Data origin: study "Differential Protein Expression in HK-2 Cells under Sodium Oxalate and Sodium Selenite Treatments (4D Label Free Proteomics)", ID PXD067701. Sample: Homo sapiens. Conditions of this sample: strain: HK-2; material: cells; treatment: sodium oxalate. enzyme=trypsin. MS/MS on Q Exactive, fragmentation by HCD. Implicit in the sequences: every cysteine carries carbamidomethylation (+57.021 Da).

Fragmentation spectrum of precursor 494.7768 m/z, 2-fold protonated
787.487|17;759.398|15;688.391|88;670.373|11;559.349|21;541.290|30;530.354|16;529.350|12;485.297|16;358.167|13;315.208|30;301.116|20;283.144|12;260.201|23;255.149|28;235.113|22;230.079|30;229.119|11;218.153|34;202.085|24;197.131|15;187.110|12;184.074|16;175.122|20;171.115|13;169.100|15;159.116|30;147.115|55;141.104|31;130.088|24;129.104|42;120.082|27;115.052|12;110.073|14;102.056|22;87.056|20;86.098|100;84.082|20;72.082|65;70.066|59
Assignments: 147.115 y1+ +K; 218.153 y2+ +A; 559.349 y5+ +DLI; 688.391 y6+ +E; 115.052 b2+ +GG; 202.085 b3+ +S; 129.104 y1-H2O+; 130.088 y1-NH3+; 184.074 b3-H2O+; 283.144 b4-H2O+; 87.056 a2+; 159.116 int SV-CO; 169.100 int SV-H2O; 187.110 int SV; 229.119 int VE; 358.167 int EDL; 72.082 imm V; 84.082 imm K-NH3; 86.098 imm L/I; 102.056 imm E
Assignment: GGSVEDLIAK
Confidence in the match: firm
Runners-up: none found
Modifications: none
Formula: C42H73N11O16
Theoretical neutral mass: 987.5237 Da
Precursor mass error: +15.5 ppm
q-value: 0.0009
Protein's organism: Homo sapiens
Precursor neutral mass: 987.539 Da
Cleavage: one end was not made by the enzyme
Residues the ladder does not order: D6-I8